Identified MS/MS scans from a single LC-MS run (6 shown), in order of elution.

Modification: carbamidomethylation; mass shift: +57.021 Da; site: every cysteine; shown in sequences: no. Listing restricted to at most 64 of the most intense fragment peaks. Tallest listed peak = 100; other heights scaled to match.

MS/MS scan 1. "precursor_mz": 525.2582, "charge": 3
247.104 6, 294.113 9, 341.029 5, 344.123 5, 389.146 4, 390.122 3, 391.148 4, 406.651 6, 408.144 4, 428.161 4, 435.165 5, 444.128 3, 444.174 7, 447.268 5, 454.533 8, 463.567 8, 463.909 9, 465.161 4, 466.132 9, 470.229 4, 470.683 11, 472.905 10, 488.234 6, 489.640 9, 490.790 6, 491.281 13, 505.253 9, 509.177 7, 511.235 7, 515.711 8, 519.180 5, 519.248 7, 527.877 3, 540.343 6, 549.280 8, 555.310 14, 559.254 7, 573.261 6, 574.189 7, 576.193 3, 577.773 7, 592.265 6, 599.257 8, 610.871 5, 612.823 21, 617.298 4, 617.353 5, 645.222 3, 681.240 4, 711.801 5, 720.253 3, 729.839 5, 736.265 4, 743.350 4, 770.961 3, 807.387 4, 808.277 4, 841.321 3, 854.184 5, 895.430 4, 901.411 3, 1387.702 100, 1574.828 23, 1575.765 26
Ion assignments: 447.268: y8++, 490.790: y9++ +S, 555.310: y10++ +E, 612.823: y11++ +D, 1387.702: y12 +Y, 465.161: b4, 681.240: b6 +ES, 576.193: b5-H2O, 720.253: b7-H2O, 408.144: int. EYD
Best candidate: GEYDESGPSIVHRK - fairly confident, 90%
Theoretical neutral mass: 1572.7532 Da
Error: -0.3 ppm
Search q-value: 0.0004

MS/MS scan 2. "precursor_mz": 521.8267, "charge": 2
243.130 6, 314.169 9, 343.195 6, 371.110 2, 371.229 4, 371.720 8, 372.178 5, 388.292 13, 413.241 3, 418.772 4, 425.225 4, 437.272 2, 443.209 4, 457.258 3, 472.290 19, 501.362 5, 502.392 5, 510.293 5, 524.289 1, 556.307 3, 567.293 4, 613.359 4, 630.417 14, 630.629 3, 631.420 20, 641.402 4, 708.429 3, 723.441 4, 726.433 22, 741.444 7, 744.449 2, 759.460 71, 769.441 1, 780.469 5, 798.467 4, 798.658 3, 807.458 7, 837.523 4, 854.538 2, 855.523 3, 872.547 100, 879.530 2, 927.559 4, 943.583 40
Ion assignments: 388.292: y3 +KLK, 630.417: y5 +EI, 759.460: y6 +E, 872.547: y7 +L, 943.583: y8 +A, 472.290: y8++, 413.241: b4, 741.444: y6-H2O, 371.229: y6-H2O++, 371.720: y6-NH3++, 854.538: y7-H2O, 855.523: y7-NH3, 314.169: int. ALE, 372.178: int. LEE
Best candidate: VALEEIKLK - confident, 99%
Theoretical neutral mass: 1041.6434 Da
Error: -4.4 ppm
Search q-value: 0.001

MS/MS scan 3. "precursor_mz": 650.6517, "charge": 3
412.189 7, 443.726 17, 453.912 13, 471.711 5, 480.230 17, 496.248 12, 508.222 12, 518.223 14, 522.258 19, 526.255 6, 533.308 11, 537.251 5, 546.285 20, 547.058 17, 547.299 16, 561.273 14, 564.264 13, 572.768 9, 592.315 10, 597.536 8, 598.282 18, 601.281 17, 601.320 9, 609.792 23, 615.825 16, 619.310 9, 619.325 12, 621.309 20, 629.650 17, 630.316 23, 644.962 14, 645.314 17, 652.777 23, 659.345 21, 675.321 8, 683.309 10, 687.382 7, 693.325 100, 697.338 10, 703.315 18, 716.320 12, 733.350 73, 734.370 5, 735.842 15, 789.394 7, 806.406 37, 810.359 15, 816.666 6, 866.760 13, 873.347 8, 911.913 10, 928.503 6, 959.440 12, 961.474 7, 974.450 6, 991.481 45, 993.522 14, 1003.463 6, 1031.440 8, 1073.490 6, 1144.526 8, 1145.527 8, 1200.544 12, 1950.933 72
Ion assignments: 546.285: y4, 693.325: y5 +M(ox), 806.406: y6 +I, 991.481: y8 +NA, 496.248: y8++, 619.310: b5, 733.350: b6 +N, 959.440: b8 +PE, 480.230: b8++, 1073.490: b9 +N, 537.251: b9++, 1144.526: b10 +A, 572.768: b10++, 675.321: y5-H2O, 789.394: y6-NH3, 974.450: y8-NH3, 1200.544: y10-NH3, 716.320: b6-NH3, 471.711: b8-NH3++, 564.264: b10-NH3++, 644.962: precursor-NH3+++, 1145.527: b10 iso1
Best candidate: KTM(ox)EINPENAIM(ox)EELR - fairly confident, 90%
Theoretical neutral mass: 1948.9234 Da
Error: +5.0 ppm
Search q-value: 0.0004

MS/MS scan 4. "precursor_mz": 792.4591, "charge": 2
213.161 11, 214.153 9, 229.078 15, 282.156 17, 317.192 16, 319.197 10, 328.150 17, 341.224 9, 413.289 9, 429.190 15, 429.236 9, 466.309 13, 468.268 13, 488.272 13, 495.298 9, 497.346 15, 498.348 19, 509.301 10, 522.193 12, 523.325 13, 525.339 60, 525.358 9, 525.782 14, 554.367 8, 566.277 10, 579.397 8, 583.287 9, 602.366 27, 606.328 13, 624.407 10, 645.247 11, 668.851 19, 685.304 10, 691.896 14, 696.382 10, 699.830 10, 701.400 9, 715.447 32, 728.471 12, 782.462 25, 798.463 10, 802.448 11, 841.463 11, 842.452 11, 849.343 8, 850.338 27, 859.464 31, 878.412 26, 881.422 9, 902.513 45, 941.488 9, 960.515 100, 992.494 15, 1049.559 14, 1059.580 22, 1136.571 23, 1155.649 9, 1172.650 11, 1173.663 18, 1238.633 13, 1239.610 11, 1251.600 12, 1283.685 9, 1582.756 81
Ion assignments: 802.448: y8, 859.464: y9 +G, 960.515: y10 +T, 1059.580: y11 +V, 1172.650: y12 +L, 525.339: b5, 624.407: b6 +V, 782.462: b8 +TG, 841.463: y9-H2O, 842.452: y9-NH3, 1155.649: y12-NH3, 1283.685: y13-NH3, 691.896: y14-NH3++, 497.346: a5
Best candidate: LAVQLVTGGSGIQNVK - fairly confident, 90%
Theoretical neutral mass: 1582.9043 Da
Error: -0.4 ppm
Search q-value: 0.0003

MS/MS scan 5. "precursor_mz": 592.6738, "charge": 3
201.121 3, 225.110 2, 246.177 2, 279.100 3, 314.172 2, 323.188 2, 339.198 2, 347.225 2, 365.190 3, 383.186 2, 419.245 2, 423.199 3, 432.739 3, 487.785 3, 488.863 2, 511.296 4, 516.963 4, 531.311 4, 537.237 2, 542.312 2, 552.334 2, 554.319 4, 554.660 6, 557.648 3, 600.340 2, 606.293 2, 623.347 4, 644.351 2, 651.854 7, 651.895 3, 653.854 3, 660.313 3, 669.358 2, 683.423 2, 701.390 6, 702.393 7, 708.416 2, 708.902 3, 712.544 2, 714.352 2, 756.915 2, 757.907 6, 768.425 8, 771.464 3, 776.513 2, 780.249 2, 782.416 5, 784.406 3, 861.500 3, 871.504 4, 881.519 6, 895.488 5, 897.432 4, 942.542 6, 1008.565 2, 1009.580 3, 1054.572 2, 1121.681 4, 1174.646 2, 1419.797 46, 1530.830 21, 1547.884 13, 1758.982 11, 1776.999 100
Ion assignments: 246.177: y2 +VK, 531.311: y5 +IGD, 782.416: y7 +NH, 895.488: y8 +I, 1008.565: y9 +L, 1121.681: y10 +L, 1419.797: y13 +PSN, 1547.884: y14 +K, 768.425: b7, 881.519: b8 +L, 623.347: b11++ +INH, 708.416: b13++ +IG, 1530.830: b14 +D, 552.334: y10-H2O++, 701.390: y13-H2O++, 339.198: b3-H2O, 432.739: b8-NH3++, 756.915: b14-H2O++, 201.121: a2, 365.190: int. INH, 423.199: int. HIGD
Best candidate: DLKPSNLLINHIGDVK - confident, 99%
Theoretical neutral mass: 1774.9941 Da
Error: +3.1 ppm
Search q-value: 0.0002

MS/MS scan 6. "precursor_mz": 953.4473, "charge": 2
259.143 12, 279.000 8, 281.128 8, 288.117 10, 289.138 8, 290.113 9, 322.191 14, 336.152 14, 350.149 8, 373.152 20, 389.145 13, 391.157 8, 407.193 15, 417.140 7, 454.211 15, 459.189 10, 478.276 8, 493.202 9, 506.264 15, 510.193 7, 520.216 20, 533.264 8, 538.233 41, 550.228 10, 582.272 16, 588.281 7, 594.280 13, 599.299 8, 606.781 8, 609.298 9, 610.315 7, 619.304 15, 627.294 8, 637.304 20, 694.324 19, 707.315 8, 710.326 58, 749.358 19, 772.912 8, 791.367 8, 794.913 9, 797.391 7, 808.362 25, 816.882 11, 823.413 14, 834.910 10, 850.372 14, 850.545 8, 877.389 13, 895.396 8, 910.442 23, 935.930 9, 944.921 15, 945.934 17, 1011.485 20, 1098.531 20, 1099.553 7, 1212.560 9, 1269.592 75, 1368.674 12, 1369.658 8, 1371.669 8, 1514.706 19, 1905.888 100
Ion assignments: 322.191: y2 +FR, 582.272: y4 +EM, 710.326: y5 +Q, 823.413: y6 +I, 910.442: y7 +S, 1011.485: y8 +T, 1098.531: y9 +S, 1212.560: y10 +N, 606.781: y10++, 1269.592: y11 +G, 1368.674: y12 +V, 290.113: b3 +MAS, 391.157: b4 +T, 538.233: b5 +F, 637.304: b6 +V, 694.324: b7 +G, 808.362: b8 +N, 895.396: b9 +S, 749.358: y13-H2O++, 373.152: b4-H2O, 520.216: b5-H2O, 877.389: b9-H2O, 944.921: precursor-NH3++, 1905.888: precursor, 407.193: int. ASTF
Best candidate: MASTFVGNSTSIQEMFR - confident, 99%
Theoretical neutral mass: 1904.8761 Da
Error: +2.1 ppm
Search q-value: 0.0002

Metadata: The sample is from Nicotiana benthamiana. The study searches for host protein partners of the beet necrotic yellow vein virus silencing suppressor p14 in Nicotiana benthamiana leaves. Partners were captured by anti-Flag immunoprecipitation of transiently expressed Flag-p14 (against untagged p14) and by TurboID proximity labelling of TurboID-EYFP-p14 (against TurboID-EYFP), three biological replicates per construct, followed by LC-MS/MS. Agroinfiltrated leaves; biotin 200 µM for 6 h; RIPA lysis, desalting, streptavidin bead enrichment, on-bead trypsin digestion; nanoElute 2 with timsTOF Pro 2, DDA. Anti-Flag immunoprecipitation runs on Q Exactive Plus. Recorded for this sample: material: leaf; treatment: TurboID-EYFP-p14 (bait); extract: streptavidin enrichment of biotinylated proteins; dose: 200 µM biotin; time: 40 h post-infiltration plus 6 h biotin; method: timsTOF Pro 2, DDA. Proteins were subjected to digestion with trypsin.